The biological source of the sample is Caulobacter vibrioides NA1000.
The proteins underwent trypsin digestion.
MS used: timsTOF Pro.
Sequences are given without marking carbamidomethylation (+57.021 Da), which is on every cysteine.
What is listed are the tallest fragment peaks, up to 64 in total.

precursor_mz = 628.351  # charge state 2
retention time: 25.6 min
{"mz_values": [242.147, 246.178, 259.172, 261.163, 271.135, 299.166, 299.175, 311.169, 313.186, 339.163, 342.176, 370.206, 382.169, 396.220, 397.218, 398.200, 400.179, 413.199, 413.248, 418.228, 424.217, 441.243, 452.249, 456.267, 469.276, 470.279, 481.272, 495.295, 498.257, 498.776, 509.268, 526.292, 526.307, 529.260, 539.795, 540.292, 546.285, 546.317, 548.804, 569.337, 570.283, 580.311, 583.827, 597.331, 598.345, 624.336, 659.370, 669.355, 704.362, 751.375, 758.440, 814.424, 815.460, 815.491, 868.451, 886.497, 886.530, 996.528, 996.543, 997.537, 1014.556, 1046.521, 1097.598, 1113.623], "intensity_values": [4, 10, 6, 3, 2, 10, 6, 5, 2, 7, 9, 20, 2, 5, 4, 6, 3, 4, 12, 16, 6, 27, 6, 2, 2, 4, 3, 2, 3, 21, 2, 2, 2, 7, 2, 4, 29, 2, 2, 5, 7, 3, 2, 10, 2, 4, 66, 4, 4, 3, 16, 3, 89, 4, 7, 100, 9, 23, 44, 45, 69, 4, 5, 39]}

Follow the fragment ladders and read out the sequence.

The precursor has m/z 628.351 and charge 2+, which gives a neutral mass of 1254.687 Da.

y ladder, starting at 19.018 for water plus a proton, read from the C-terminus:
y2 246.178: +227.160 = a gap consistent with K + V
y4 418.228: +172.050 = a gap consistent with D + G
y5 546.285: +128.057 = Q
y6 659.370: +113.085 = L/I
y7 758.440: +99.070 = V
y8 815.460: +57.020 = G
y9 886.497: +71.037 = A
y10 1014.556: +128.059 = Q
y11 1113.623: +99.067 = V
MH+ exceeds the last y ion by 142.07, corresponding to perhaps A + A

b ions, from the N-terminus, starting at a proton (1.007):
b? 242.147: +241.140 = a gap consistent with L/I + Q
b? 370.206: +128.059 = Q
b? 441.243: +71.037 = A
b? 597.331: +156.088 = a gap consistent with R, or G + V

From these steps alone: [gap 142.07]VQAGVLQ[gap 172.050][gap 227.160]. Mass does not tell L from I, so L stands for either.

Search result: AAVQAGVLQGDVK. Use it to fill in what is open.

AA accounts for the 142.07 gap (calc. 142.074).
GD accounts for the 172.050 gap (calc. 172.048).
VK accounts for the 227.160 gap (calc. 227.163).
The peptide's calculated mass is 1254.693 Da.

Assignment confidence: confident
Assignments:
b3	242.147
y2	246.178
b4	370.206
int QGDV	400.179
a5	413.248
y4	418.228
b5-NH3	424.217
b5	441.243
y10-H2O^2	498.776
y5-NH3	529.260
y5	546.285
y11-NH3^2	548.804
a7	569.337
b7-NH3	580.311
y12-H2O^2	583.827
b7	597.331
y6	659.370
y7	758.440
y8	815.460
y9	886.497
y10-H2O	996.543
y10-NH3	997.537
y10	1014.556
y11	1113.623